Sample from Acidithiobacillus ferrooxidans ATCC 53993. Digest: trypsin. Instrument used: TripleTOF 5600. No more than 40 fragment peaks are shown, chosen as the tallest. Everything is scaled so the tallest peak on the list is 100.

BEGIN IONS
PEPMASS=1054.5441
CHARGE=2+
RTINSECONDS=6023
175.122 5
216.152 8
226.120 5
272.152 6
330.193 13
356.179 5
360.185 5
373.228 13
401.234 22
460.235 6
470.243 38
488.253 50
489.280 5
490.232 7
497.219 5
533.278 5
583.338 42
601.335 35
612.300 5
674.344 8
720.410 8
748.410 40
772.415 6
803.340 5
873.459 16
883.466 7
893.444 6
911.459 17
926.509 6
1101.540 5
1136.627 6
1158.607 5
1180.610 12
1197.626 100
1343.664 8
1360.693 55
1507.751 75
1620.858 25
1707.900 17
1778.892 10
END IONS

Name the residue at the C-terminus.
The residue is arginine (R).

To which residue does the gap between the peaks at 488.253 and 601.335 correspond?
The gap comes to 113.082. The residue that fits is leucine or isoleucine (L/I), residue mass 113.084.

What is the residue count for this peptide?
Length: 18 residues.

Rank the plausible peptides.
[iTRAQ4plex]-ANASIFYPQVTGNLQANR
Match confidence: secure

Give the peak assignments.
y1: 175.122
y7: 772.415
y8: 873.459
y11: 1197.626
y12: 1360.693
y15: 1707.900
y16: 1778.892
b2: 330.193
b3: 401.234
b4: 488.253
b5: 601.335
b6: 748.410
b7: 911.459
b13: 1507.751
b14: 1620.858
y11-NH3: 1180.610
y12-NH3: 1343.664
b4-H2O: 470.243
b5-H2O: 583.338
a3: 373.228
a6: 720.410
int PQ: 226.120

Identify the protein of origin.
RND transporter (DN052_00075, A0A2W1K4B4), residues 113 to 130.

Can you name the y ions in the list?
y1, y7, y8, y11, y12, y15 and y16.

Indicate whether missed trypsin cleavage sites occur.
None were missed.